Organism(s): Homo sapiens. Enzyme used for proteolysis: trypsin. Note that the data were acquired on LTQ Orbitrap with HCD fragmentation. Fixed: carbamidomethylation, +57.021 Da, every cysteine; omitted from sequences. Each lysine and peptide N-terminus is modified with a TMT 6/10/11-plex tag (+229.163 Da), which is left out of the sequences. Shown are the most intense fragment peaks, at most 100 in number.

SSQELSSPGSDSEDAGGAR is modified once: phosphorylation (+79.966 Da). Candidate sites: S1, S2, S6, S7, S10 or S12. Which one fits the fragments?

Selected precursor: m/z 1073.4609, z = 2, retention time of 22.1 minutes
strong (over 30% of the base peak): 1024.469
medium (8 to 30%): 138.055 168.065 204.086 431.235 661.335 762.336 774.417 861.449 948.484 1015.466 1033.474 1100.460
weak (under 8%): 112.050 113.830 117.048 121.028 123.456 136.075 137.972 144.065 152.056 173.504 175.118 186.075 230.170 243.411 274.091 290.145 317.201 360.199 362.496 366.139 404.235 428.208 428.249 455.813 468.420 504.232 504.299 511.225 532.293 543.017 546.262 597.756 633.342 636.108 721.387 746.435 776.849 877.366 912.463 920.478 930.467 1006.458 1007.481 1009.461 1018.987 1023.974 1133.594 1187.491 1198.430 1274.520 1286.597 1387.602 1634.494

The modification is assigned to S10: SSQELSSPGS[+79.9663]DSEDAGGAR. Localization to S10 is in line with y8 at 762.336 and y9 at 877.366; localization to S12 is not. For b7 at 948.484 and y12 at 1198.430, S10 gives a match and placement on S7 gives none. The signal assigned to b6 at 861.449, b7 at 948.484 and y12 at 1198.430 is compatible with S10 and not with S6.

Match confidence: 99%
Fragment matches: y1 +R (175.118) | y4 +GGA (360.199) | y5 +A (431.235) | y6 +D (546.262) | y8 +SE (762.336) | y9 +D (877.366) | y12 +PGS[+79.9663] (1198.430) | b1 +S (317.201) | b2 +S (404.235) | b3 +Q (532.293) | b4 +E (661.335) | b5 +L (774.417) | b6 +S (861.449) | b7 +S (948.484) | y12-H3PO4 (1100.460) | y13-H3PO4 (1187.491) | y14-H3PO4 (1274.520) | y15-H3PO4 (1387.602) | b7-H2O (930.467) | b11-H3PO4 (1286.597) | a3 (504.299) | a4 (633.342) | parent-H3PO4^2+ (1024.469) | tag ion (230.170)